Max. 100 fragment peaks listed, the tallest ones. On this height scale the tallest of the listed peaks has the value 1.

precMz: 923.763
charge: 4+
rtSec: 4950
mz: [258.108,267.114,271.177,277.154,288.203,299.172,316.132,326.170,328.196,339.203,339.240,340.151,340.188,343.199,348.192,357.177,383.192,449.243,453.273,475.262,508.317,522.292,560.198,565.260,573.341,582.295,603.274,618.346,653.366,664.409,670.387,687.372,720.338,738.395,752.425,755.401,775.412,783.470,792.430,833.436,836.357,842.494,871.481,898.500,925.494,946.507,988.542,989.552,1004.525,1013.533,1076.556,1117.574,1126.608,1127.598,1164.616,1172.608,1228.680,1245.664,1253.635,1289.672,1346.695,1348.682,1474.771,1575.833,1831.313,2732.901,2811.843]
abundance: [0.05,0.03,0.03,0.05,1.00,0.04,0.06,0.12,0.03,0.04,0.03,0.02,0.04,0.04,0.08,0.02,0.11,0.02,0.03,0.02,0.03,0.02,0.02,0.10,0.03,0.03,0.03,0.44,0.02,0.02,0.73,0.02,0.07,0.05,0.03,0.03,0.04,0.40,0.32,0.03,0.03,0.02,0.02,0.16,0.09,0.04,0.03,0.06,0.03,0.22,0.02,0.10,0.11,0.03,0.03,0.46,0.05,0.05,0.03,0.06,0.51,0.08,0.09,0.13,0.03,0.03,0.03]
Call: (-17.03)-QDLNKPLPVEKQVAILYALTKGYLDDIPVADIR, 0.99
Molecular formula: C170H275N41O50
Theoretical neutral mass: 3691.0236 Da
Share of listed intensity explained: 67%
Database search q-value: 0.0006
Observed mass: 3691.023 Da
Peak annotations: 288.203 y2+ +IR, 573.341 y5+ +VAD, 670.387 y6+ +P, 783.470 y7+ +I, 898.500 y8+ +D, 1013.533 y9+ +D, 1126.608 y10+ +L, 1289.672 y11+ +Y, 1346.695 y12+ +G, 1474.771 y13+ +K, 1575.833 y14+ +T, 340.151 b3+ +(-17.03)-QDL, 582.295 b5+ +NK, 792.430 b7+ +PL, 988.542 b9+ +PV, 1117.574 b10+ +E, 1245.664 b11+ +K, 687.372 b12++ +Q, 271.177 y2-NH3+, 653.366 y6-NH3+, 565.260 b5-NH3+, 277.154 int(LY), 299.172 int(QVA), 326.170 int(PVE), 339.240 int(KPL), 348.192 int(LYA), 383.192 int(PVAD)

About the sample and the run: The sample: organism: Bacillus sp. Enzyme used for proteolysis: trypsin.